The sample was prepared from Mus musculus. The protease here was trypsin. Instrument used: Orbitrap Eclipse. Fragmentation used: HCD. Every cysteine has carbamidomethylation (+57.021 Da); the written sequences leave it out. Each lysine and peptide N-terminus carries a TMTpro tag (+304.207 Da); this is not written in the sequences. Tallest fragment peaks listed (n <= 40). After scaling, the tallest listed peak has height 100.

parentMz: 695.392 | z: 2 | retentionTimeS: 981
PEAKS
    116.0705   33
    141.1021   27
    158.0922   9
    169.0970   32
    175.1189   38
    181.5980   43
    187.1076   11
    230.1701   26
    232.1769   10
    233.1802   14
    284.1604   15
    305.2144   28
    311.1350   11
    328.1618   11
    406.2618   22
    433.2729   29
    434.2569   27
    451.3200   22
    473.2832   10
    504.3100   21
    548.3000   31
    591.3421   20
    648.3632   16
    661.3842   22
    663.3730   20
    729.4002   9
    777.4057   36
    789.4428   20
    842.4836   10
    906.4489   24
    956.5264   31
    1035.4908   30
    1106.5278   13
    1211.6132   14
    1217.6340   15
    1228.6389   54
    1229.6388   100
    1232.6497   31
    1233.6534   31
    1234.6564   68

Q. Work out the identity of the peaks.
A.
y1	175.1189
y4	473.2832
y6	729.4002
y7	842.4836
y8	956.5264
b1	434.2569
b2	548.3000
b3	661.3842
b4	789.4428
y1-NH3	158.0922
a1	406.2618
int. QQA	328.1618
tag ion	305.2144

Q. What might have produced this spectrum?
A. ENLQQAQVR (confidence 99%)